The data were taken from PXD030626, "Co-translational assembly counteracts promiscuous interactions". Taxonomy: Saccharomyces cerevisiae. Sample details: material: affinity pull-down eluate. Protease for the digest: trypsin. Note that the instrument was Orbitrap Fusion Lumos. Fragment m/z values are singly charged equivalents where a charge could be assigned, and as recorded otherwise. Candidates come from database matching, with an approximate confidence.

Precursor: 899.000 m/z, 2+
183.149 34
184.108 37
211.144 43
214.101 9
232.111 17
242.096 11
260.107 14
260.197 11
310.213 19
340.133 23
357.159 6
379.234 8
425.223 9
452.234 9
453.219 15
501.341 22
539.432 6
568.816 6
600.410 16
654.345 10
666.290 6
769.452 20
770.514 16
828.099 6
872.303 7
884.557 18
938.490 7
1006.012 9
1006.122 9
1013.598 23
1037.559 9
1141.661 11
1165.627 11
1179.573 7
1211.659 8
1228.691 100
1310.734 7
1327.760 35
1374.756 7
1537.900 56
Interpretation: QMPLVSQENGIVQLLK
Probability: 99%
Also possible: -
Molecular formula: C79H137N21O24S | Calculated monoisotopic mass: 1795.9866 Da | Matched intensity: 78% | Source protein: Acetyl-CoA carboxylase (ACC1, Q00955) | Residues: 737-752 | Species: Saccharomyces cerevisiae | Measured neutral mass: 1795.985 Da | Cleavage: one end was not made by the enzyme | Stretches of unproven order: Q1-M2, G10-I11, Q13-L14, L15-K16
Peaks accounted for: y2 260.197; y4 501.341; y5 600.410; y7 770.514; y8 884.557; y9 1013.598; y10 1141.661; y11 1228.691; y12 1327.760; y14 1537.900; y14^2 769.452; b2 260.107; b3 357.159; y11-NH3 1211.659; y12-NH3 1310.734; b2-H2O 242.096; b3-NH3 340.133; b4-H2O 452.234; b4-NH3 453.219; a2 232.111; internal PL-CO 183.149; internal PL 211.144; internal PLV 310.213; internal PLVSQE 654.345